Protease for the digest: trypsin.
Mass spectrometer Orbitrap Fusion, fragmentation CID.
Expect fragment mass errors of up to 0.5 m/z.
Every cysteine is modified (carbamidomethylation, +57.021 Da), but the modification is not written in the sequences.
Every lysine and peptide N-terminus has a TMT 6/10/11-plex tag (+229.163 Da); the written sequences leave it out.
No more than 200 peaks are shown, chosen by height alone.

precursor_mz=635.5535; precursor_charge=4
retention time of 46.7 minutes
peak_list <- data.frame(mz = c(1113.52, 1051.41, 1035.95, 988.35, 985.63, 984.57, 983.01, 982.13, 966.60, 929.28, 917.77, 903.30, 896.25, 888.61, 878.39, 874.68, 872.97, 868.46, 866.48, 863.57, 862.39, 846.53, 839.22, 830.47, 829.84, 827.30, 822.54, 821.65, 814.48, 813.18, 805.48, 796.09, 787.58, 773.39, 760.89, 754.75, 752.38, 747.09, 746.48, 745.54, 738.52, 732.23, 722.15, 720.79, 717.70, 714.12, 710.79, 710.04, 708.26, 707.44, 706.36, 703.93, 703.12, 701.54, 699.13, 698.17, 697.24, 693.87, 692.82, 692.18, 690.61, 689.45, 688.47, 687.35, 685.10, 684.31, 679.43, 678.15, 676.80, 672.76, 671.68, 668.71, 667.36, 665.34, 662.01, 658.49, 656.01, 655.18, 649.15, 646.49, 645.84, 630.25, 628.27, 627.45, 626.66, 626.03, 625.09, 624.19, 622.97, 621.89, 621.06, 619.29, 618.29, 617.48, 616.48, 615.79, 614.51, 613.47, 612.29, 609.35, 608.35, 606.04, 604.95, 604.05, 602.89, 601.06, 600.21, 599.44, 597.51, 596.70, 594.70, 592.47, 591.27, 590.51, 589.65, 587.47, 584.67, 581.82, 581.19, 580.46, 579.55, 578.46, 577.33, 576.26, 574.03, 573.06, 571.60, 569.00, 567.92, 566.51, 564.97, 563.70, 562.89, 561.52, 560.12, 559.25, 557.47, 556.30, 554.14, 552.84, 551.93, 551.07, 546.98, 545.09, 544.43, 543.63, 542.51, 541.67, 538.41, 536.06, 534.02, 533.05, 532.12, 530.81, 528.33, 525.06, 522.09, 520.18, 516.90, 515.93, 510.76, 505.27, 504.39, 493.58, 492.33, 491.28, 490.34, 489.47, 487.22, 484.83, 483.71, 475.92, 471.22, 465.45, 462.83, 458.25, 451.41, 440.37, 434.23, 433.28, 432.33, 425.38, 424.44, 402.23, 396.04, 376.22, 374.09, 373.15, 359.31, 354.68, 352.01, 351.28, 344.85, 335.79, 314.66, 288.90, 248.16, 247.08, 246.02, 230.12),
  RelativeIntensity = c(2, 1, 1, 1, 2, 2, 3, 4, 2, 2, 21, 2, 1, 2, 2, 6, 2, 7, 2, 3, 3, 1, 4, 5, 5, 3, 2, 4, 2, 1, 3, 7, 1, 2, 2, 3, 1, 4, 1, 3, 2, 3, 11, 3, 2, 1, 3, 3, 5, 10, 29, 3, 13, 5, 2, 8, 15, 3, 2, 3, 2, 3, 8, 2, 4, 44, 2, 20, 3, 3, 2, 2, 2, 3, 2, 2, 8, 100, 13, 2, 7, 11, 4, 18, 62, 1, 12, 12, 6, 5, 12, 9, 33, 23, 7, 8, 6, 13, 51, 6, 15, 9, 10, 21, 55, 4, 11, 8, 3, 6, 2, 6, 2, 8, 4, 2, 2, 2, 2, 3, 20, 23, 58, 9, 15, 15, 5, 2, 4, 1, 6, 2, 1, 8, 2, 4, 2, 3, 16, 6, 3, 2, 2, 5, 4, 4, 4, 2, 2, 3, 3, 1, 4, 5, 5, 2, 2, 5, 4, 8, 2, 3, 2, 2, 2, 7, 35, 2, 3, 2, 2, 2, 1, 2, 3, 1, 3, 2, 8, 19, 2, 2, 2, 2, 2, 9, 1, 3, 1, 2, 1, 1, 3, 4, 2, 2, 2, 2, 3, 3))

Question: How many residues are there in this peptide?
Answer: Length: 21 residues.

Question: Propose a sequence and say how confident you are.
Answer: TCSSMTSHGSSHTSGVESGGK - 99%

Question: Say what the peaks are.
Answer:
376.22	y1 +K
433.28	y2 +G
490.34	y3 +G
577.33	y4 +S
706.36	y5 +E
805.48	y6 +V
862.39	y7 +G
665.34	b4
917.77	b16^2
612.29	b16^3
655.18	b17^3 +E
703.12	b19^3 +SG
722.15	b20^3 +G
578.46	y4 iso1
707.44	y5 iso1

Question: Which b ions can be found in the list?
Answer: b4, b16, b17, b19 and b20.

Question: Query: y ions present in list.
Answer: y1, y2, y3, y4, y5, y6 and y7.

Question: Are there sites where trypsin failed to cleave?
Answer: None were missed.

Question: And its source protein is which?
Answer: FERM domain-containing protein 6 (FRMD6, Q96NE9), residues 423 to 443.